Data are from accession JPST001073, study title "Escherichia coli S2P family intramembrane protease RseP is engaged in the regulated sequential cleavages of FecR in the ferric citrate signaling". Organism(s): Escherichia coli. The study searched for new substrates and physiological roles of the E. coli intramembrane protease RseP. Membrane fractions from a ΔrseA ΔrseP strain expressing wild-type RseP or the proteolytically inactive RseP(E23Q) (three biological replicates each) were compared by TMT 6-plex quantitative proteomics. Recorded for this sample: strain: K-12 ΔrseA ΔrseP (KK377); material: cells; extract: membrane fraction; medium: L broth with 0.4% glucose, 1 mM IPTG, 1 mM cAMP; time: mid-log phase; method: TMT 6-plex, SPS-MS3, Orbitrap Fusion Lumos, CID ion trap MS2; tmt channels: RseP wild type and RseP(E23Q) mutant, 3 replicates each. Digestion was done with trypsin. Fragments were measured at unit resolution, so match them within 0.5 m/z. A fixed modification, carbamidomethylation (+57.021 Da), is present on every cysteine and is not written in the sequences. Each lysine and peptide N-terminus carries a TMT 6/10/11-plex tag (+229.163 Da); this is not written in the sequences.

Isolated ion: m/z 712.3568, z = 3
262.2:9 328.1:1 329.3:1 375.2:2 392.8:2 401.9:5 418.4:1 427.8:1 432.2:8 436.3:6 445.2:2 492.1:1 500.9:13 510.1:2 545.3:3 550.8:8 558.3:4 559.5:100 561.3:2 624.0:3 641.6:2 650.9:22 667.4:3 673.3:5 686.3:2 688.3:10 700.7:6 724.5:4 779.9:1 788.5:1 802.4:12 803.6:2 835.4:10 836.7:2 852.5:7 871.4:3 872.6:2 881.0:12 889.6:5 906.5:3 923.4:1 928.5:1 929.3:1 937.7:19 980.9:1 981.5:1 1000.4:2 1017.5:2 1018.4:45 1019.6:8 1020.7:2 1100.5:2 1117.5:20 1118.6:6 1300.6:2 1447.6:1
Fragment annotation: y2 (262.2), y3 (375.2), y4 (432.2), b7-H2O^2 (500.9), b3 (545.3), b8^2 (558.3), y10^2 (559.5), y11^2 (624.0), b10^2 (650.9), y12^2 (667.4), b4 (673.3), y6 (688.3), b11^2 (724.5), b5 (802.4), b5 13C (803.6), y7 (835.4), b13^2 (852.5), b6-H2O (871.4), b6-H2O 13C (872.6), b14^2 (881.0), b6 (889.6), y8 (906.5), b15^2 (937.7), b7-H2O (1000.4), b7 (1018.4), b7 13C (1019.6), y10-NH3 (1100.5), y10 (1117.5), y10 13C (1118.6), b10 (1300.6)
Possible identities:
1) VSEQESEPNAFQQGISR	99%
Mods: only the fixed ones; Calculated monoisotopic mass: 2134.0494 Da; Precursor error: -0.4 ppm; Backbone bonds with an ion: 12 of 16; Species: Escherichia coli; Order not shown by the fragments: V1-E3, S16-R17